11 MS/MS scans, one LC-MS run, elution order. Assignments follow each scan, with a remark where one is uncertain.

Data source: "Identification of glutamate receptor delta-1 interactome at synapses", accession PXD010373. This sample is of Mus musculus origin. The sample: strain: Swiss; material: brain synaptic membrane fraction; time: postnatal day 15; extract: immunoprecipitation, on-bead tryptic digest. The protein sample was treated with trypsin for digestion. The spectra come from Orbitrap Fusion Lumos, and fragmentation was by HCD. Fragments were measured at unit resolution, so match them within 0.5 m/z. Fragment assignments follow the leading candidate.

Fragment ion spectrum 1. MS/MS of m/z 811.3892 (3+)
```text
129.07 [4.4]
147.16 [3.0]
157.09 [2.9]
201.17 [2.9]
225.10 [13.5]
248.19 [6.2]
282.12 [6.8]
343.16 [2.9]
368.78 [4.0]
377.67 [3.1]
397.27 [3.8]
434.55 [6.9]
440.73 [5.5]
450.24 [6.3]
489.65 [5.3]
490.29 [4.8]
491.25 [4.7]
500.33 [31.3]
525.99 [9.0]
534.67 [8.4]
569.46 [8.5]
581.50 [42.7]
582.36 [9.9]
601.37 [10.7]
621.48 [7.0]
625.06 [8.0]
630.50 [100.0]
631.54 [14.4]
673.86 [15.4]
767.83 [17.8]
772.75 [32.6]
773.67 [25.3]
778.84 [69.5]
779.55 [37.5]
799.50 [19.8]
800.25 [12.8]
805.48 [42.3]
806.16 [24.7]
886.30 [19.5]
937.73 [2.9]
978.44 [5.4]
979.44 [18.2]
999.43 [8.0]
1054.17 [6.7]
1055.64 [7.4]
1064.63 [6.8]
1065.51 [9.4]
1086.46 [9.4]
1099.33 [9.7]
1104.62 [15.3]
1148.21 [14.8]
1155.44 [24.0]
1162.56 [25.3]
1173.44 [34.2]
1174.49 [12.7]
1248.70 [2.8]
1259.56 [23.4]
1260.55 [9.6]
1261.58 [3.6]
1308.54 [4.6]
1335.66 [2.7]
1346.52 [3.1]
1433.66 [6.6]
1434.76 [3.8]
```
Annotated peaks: y11^2 (630.50), p-98^3 (778.84), y11-98^2 (581.50), p-18^3 (805.48), b12 (1173.44), b10^2 (500.33), y10 (1162.56), b12-18 (1155.44), y11 (1259.56), b9 (886.30), b16-17^2 or b16-18^2 (767.83), y12^2 (673.86), y21^2 (1104.62), y22^2 (1148.21), b2 (225.10), b12 M+1 (1174.49), y5 (601.37), y22-98^2 (1099.33), y11 M+1 (1260.55), y9 (1065.51), b11 (1086.46), b11-18^2 (534.67), y12-98^2 (625.06), b10 (999.43), y21-98^2 (1055.64), y11-18^2 (621.48), y10-98 (1064.63), y20^2 (1054.17), y13 (1433.66), y2 (248.19), y8-98^2 (440.73), y8 (978.44), y8^2 (489.65), y1-18 (129.07), y13 M+1 (1434.76), b4 (397.27), y12 (1346.52), y1 (147.16), b7^2 (343.16), y12-98 (1248.70), y13-98 (1335.66)
Match: HSTASNSSNLSSPPSPIS[Phospho]PQKTK
Confidence: high
Alternatives: none close
Monoisotopic mass: 2431.1380 Da | Intensity explained: 71% | Stretches of unproven order: S5-S7, S8-N9, P16-S18, P19-K21

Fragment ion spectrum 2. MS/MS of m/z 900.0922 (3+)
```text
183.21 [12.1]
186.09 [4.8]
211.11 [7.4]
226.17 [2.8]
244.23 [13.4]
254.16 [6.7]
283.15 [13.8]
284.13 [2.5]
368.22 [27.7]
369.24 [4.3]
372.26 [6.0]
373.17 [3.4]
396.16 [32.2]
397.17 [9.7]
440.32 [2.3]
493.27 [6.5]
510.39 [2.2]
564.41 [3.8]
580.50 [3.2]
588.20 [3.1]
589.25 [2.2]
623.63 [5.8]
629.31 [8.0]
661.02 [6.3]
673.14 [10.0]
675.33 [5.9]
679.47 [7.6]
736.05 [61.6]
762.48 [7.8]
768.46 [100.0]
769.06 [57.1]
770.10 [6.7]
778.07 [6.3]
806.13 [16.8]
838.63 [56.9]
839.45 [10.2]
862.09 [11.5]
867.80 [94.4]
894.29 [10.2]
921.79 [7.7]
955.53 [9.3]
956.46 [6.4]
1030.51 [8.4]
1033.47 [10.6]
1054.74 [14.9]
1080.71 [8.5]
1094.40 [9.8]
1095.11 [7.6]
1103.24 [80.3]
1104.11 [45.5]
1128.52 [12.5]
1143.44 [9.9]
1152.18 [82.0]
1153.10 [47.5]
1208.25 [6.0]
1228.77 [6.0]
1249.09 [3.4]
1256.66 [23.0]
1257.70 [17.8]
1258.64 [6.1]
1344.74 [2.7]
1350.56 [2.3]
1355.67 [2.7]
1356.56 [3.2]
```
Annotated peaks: y23^3 (768.46), p-98^3 (867.80), y23^2 (1152.18), y23-98^2 or y22^2 (1103.24), y22^3 or y23-98^3 (736.05), y25^3 (838.63), b5 (396.16), a5 (368.22), y13 (1256.66), y13 M+1 (1257.70), y22-98^2 or y21^2 (1054.74), b4 (283.15), y2 (244.23), y11 (1128.52), y26^3 (862.09), p-18^3 (894.29), b15-98^2 (673.14), y23-17^2 or y23-18^2 (1143.44), y22-18^2 (1094.40), b5 M+1 (397.17), b6 (493.27), y16^2 (778.07), y3 (372.26), y25-98^2 (1208.25), b3 (186.09), y2-18 (226.17), b15-98 (1344.74), y14 (1355.67)
Match: GGAPLPPSGS[Phospho]KDQAVGAGGEFGGHDKPK
Confidence: low
Alternatives: GGAPLPPS[Phospho]GSKDQAVGAGGEFGGHDKPK - very low

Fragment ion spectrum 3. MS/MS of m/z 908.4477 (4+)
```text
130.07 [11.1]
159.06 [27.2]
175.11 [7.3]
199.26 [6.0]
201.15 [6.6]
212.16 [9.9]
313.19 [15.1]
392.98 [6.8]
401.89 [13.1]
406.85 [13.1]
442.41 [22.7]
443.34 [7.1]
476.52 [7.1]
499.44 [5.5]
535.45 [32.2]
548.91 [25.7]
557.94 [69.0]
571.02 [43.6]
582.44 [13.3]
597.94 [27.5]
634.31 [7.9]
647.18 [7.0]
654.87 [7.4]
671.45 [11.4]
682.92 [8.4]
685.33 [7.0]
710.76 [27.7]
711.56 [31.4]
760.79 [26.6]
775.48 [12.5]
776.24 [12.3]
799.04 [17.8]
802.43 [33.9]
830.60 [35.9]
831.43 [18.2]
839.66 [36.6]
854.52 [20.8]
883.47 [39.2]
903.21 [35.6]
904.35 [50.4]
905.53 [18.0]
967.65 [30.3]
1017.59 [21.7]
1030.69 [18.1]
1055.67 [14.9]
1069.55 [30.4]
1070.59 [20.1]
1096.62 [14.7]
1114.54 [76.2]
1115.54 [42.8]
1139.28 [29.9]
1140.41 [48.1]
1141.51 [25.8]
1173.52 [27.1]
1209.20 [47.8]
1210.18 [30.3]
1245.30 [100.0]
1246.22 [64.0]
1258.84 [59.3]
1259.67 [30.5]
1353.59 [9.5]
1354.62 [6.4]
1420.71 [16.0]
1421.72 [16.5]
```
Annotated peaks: y24^2 (1245.30), b11 (1140.41), b23-18^2 (1209.20), b11^2 (571.02), b9 (883.47), y24^3 (830.60), y18^2 (903.21), b10^2 (535.45), b10 (1069.55), y19^2 (967.65), y22^2 (1139.28), y14^2 (710.76), y12^2 (597.94), imm(W) (159.06), y15^2 (760.79), b11 M+1 (1141.51), b9^2 (442.41), y25^3 (854.52), b10 M+1 (1070.59), b15^2 (799.04), y14 M+1 (1421.72), y14 (1420.71), b20^2 (1055.67), b8^2 (406.85), y6 (671.45), y1 (175.11)
Match: RHSSSGSLAWAPDDEVEADVVPEPVAGAQPAAEKR at M+2
Confidence: high
Alternatives: none close
Monoisotopic mass: 3627.7554 Da | Intensity explained: 48% | Stretches of unproven order: R1-L8, P12-D13, D14-E15, A18-V20, P22-E23, P24-Q29, P30-K34

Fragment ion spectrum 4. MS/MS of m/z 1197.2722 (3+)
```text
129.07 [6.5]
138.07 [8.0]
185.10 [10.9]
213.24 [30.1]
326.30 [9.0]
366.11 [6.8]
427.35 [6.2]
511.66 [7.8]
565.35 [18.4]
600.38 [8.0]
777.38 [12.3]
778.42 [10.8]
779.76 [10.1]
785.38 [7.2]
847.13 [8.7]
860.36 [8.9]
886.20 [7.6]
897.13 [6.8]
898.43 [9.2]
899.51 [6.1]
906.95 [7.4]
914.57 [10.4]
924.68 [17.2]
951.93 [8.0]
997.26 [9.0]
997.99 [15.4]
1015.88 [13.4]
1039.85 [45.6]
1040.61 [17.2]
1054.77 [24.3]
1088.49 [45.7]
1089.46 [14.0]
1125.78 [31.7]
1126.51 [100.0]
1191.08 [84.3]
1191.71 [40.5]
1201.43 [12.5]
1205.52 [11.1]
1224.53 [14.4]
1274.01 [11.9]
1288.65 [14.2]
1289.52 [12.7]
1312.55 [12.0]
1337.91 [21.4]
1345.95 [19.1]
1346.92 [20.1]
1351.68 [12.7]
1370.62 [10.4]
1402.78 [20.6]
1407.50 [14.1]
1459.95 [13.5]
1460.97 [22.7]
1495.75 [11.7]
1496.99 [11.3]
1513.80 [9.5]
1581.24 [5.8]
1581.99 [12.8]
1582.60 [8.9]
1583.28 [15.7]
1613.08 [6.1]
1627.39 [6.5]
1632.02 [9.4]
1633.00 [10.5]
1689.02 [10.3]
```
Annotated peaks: y31^3 (1126.51), p-18^3 (1191.08), y30^3 (1088.49), b2 (213.24), y25^2 (1402.78), y5 (565.35), y23^2 (1288.65), y29^2 (1581.99), y7 (777.38), b24^2 (1274.01), y27^2 (1495.75), a2 (185.10), y12 (1370.62), y8 (914.57), y31^2 (1689.02), b9 (898.43), b3 (326.30), y16^2 (906.95), b8 (785.38), y1-18 (129.07), b4 (427.35), b9 M+1 (899.51)
Match: IVITGDADIDHDQALAQ[Deamidated]AIKEAKEQHPDMSVTK at M+1
Confidence: very low
Alternatives: IVITGDADIDHDQ[Deamidated]ALAQAIKEAKEQHPDMSVTK at M+1 - very low; IVITGDADIDHDQALAQAIKEAKEQHPDMSVTK at M+2 - very low; IVITGDADIDHDQALAQAIKEAKEQ[Deamidated]HPDMSVTK at M+1 - very low

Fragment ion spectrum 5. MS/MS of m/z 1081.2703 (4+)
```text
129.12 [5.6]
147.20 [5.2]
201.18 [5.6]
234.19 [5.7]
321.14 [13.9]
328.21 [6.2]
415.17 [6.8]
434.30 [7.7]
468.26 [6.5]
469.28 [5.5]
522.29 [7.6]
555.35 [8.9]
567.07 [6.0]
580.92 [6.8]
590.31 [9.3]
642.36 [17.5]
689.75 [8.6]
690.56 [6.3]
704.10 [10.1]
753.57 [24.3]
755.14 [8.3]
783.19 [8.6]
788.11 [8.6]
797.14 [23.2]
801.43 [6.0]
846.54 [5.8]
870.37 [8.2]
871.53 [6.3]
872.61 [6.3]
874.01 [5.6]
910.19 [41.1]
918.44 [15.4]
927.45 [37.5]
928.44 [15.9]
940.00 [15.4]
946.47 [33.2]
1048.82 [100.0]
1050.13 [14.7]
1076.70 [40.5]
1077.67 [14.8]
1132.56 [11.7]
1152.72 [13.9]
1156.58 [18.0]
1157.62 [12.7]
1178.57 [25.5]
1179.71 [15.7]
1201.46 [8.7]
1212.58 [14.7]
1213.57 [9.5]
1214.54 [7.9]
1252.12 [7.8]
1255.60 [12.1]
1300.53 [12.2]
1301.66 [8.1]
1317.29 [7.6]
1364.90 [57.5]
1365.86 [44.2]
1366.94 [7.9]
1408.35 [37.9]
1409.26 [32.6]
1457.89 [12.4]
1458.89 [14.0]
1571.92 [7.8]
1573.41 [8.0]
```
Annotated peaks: y25^2 (1364.90), b15^2 or y25^3 (910.19), p-18^4 (1076.70), y26^2 (1408.35), b9 (1178.57), b12^2 (753.57), b13^2 (797.14), b9 M+1 (1179.71), y3 (321.14), y27^2 (1457.89), b11^2 (704.10), y13^2 (689.75), y29^2 (1571.92), y4 (434.30), y2 (234.19), y1-18 (129.12), y1 (147.20)
Match: EQQLHKDLWPMVSPEDTQSLSFSEESPSKETSLDISSK at M+2
Confidence: high
Alternatives: none close
Monoisotopic mass: 4319.0427 Da | Intensity explained: 34% | Stretches of unproven order: E1-W9, P10-M11, P14-E25, S26-D34

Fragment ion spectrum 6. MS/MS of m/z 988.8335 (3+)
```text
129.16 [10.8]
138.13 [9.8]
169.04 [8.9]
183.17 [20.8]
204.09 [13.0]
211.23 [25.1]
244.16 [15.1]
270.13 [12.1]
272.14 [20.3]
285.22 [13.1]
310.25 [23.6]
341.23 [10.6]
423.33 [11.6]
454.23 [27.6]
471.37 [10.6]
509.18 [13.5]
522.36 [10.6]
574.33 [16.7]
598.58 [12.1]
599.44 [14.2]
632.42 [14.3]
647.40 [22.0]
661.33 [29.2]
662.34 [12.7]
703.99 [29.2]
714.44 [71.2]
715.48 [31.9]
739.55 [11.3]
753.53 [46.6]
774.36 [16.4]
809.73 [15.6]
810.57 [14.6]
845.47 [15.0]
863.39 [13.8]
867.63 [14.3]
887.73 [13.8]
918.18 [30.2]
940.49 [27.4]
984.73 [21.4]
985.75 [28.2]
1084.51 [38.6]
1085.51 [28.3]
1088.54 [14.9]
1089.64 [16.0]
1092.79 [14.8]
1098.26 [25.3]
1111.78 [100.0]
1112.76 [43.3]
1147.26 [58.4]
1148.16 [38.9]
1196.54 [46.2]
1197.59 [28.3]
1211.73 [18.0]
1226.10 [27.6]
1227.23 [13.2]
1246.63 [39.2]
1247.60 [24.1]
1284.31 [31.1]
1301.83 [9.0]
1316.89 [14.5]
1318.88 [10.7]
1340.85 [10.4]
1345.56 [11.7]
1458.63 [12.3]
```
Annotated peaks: b13^2 (753.53), b10 (1196.54), y12 (1246.63), y6 (661.33), b12^2 (703.99), b10 M+1 (1197.59), y12 M+1 (1247.60), b11^2 (647.40), y2 (272.14), y5 (574.33), y7 (774.36), b14^2 (809.73), y4^2 (244.16), y8 (845.47), y10 (1088.54), y6 M+1 (662.34), y14 (1458.63), y13 (1345.56), y8^2 (423.33)
Match: M[Oxidation]ANYRNTSEIPLVLVGTQDAISSTNPR at M+1
Confidence: high
Alternatives: M[Oxidation]ANYRN[Deamidated]TSEIPLVLVGTQDAISSTNPR - very low
Monoisotopic mass: 2962.4818 Da | Intensity explained: 29% | Stretches of unproven order: M1-I10, G16-T17, Q18-D19, T24-N25, P26-R27

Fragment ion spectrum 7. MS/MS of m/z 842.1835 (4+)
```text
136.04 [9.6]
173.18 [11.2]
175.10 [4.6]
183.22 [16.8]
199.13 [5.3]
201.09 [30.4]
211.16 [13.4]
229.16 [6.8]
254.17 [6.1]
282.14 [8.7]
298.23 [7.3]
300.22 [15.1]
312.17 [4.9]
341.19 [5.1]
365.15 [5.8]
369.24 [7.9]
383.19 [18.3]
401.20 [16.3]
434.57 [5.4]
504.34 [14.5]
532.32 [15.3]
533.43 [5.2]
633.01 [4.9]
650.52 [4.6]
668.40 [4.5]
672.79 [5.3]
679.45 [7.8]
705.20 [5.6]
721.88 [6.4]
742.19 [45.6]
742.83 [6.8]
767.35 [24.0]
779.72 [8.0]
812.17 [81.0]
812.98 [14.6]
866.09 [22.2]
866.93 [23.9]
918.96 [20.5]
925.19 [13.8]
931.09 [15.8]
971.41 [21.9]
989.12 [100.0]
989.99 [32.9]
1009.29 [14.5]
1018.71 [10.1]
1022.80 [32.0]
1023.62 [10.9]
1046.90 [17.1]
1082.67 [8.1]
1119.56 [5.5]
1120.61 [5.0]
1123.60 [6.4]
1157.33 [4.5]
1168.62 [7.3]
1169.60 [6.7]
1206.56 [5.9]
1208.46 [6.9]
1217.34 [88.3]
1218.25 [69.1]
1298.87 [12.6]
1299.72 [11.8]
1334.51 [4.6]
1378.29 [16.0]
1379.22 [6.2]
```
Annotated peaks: y27^3 (989.12), y22^2 (1217.34), y22^3 (812.17), y8 or y28^3 (1022.80), b2 (201.09), y23^3 (866.09), y25^3 (918.96), b4-18 (383.19), b2-18 (183.22), b4 (401.20), b3 (300.22), y18-18^2 (1009.29), y16^2 (925.19), y23^2 (1298.87), a2 (173.18), imm(Y) (136.04), b3-18 (282.14), y19^2 (1082.67), y21^3 (779.72), y21^2 (1168.62), y9 (1123.60), y1 (175.10), y24^2 (1334.51), y11^2 (668.40)
Match: EAVTPLSAYPGDESVASHFALVTAYEDIKKR at M+1
Confidence: very high
Alternatives: none close
Monoisotopic mass: 3363.6987 Da | Intensity explained: 53% | Stretches of unproven order: E1-A2, P5-L6, G11-D12, E13-V15, A16-A20, L21-V22, T23-K30

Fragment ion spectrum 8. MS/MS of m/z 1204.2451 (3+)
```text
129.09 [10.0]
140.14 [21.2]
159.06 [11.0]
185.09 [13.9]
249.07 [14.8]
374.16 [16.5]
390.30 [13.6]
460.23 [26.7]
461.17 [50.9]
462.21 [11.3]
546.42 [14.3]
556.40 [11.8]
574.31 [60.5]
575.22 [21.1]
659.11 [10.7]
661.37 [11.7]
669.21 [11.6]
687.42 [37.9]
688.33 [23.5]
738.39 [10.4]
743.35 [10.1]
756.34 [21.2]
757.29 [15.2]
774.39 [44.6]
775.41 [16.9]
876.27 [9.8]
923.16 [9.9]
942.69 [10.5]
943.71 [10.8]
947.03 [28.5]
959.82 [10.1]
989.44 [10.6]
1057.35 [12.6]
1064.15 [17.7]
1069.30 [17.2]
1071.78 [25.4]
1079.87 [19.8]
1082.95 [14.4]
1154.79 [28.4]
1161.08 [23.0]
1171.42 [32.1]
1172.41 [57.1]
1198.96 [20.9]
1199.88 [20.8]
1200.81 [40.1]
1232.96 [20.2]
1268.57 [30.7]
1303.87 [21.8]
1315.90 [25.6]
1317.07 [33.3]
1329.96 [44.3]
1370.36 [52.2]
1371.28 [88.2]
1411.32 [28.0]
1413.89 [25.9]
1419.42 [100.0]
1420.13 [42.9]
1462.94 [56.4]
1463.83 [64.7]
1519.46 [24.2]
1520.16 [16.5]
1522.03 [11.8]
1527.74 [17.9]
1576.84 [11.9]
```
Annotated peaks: y27^2 (1419.42), b5 (574.31), y28^2 (1462.94), b26^2 or y27-98^2 (1370.36), b4 (461.17), b7 (774.39), b6 (687.42), p-98^3 (1171.42), b24-18^2 (1268.57), y22^2 (1154.79), y4 (460.23), y28-98^2 (1413.89), y29^2 (1519.46), b5 M+1 (575.22), b30-98^2 (1527.74), b7 M+1 (775.41), b2 (185.09), b4 M+1 (462.21), y7 (743.35), y1-18 (129.09)
Match: SPFEIISPPAS[Phospho]PPEMTGQRVPSAPGQESPVPDTK
Confidence: very low
Alternatives: SPFEIISPPASPPEMTGQRVPS[Phospho]APGQESPVPDTK - very low; SPFEIISPPASPPEMT[Phospho]GQRVPSAPGQESPVPDTK - very low; SPFEIISPPASPPEMTGQRVPSAPGQES[Phospho]PVPDTK - very low

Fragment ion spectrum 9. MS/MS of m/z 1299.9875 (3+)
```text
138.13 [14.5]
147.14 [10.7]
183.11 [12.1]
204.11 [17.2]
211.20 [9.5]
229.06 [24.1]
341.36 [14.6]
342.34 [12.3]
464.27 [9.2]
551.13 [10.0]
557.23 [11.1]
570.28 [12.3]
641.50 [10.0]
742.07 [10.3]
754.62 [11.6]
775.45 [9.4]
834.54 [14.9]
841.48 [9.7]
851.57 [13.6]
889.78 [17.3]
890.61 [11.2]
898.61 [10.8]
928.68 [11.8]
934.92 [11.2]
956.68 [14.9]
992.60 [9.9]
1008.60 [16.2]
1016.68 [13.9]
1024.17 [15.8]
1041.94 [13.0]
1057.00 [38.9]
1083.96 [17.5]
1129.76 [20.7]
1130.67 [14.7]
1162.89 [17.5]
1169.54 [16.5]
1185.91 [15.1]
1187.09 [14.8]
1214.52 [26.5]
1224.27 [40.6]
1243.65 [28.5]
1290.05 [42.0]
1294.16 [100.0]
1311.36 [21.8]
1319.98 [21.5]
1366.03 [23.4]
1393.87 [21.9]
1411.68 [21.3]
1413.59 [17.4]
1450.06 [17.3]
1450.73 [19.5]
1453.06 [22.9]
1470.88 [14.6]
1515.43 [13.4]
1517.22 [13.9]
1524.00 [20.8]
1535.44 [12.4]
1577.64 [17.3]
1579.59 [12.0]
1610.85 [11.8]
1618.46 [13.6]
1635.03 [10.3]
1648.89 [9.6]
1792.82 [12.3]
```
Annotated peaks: y19^2 (1057.00), b24^2 (1243.65), y22^2 (1214.52), b2 (229.06), y25^2 (1393.87), y13 (1411.68), b22^2 (1129.76), y26^2 (1450.06), y11 (1169.54), y28^3 (1024.17), b23^2 or y34^3 (1185.91), b29^3 (1016.68), b29-18^2 (1515.43), y28^2 (1535.44), b6 (557.23), y1 (147.14), y5 (551.13), b2-18 (211.20), y4 (464.27)
Match: IDLAGSALSGILDKDLSDRSN[Deamidated]DIDLEGFDSVISSTEK at M+1
Confidence: high
Alternatives: none close
Monoisotopic mass: 3895.9062 Da | Intensity explained: 30% | Stretches of unproven order: I1-D2, L3-S6, A7-S9, G10-I11, D13-D15, L16-D18, R19-D22, I23-D24, L25-E26, G27-D29, S30-I32, S34-E36

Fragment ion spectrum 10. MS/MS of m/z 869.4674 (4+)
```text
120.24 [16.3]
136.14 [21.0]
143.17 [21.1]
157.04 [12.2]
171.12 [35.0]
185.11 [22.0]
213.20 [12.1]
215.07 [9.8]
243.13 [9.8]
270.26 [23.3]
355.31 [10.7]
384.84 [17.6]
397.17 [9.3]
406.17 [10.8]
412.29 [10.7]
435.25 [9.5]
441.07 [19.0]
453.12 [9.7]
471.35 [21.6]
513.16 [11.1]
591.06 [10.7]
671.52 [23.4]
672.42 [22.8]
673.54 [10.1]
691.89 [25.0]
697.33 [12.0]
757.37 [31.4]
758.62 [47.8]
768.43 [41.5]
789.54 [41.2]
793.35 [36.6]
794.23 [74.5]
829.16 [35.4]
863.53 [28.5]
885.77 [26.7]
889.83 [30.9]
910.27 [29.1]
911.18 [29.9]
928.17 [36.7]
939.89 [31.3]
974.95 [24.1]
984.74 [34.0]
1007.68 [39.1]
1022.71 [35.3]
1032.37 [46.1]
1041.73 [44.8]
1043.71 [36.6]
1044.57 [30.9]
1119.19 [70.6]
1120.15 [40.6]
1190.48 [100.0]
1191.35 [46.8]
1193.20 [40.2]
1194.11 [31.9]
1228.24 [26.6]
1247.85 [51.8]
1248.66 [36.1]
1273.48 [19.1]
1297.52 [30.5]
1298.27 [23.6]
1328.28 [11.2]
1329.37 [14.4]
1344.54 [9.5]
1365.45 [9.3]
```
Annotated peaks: y24^2 (1190.48), y25^2 (1247.85), y21^2 (1041.73), b7 (768.43), y19^2 (928.17), y20^2 or y11 (984.74), y16^2 (757.37), y26^2 (1297.52), b8-18 (863.53), y15^2 (691.89), y5 (471.35), b7^2 (384.84), b6 (697.33), b4-17 or y5-18 (453.12)
Match: QLEVINAIVDPSLNLDLLMGNRAPSGSGQPGLGK at M+1
Confidence: high
Alternatives: none close
Monoisotopic mass: 3472.8348 Da | Intensity explained: 27% | Stretches of unproven order: Q1-N6, P11-L13, N14-L15, D16-L18, G20-Q29, P30-K34

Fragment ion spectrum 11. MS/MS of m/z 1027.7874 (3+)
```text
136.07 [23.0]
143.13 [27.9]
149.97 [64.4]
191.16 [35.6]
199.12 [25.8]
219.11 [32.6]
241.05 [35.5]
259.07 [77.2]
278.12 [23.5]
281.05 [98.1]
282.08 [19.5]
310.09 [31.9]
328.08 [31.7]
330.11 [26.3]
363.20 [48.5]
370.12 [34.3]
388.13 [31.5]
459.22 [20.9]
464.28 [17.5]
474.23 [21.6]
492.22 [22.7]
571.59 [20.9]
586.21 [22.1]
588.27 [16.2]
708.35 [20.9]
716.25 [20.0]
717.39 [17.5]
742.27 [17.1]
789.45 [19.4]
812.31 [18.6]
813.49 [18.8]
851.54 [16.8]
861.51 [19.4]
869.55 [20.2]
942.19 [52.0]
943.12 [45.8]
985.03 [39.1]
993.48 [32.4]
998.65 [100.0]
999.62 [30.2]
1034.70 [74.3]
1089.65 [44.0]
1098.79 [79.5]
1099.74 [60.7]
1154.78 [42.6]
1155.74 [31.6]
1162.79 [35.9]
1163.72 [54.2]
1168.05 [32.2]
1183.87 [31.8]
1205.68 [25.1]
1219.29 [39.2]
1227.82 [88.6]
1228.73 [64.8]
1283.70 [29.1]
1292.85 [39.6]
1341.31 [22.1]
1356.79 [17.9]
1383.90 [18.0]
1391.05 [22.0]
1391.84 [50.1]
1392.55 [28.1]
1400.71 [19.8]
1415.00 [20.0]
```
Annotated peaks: b18^2 (998.65), y2 (281.05), b22^2 (1227.82), b20^2 (1098.79), y1 (149.97), b17^2 (942.19), b20-18^2 (1089.65), b3 (278.12), imm(Y) (136.07), b5 (492.22), b25-18^2 (1391.05), b5-18 (474.23), b7-18 (708.35), b24^2 (1356.79), a5 (464.28), b14^2 or y12^2 (742.27)
Match: YGGITSFENTAIEVDREIAEEEEESMM at M+2
Confidence: high
Alternatives: none close
Monoisotopic mass: 3078.3322 Da | Intensity explained: 31% | Stretches of unproven order: Y1-G3, I4-T5, S6-E17, A19-E20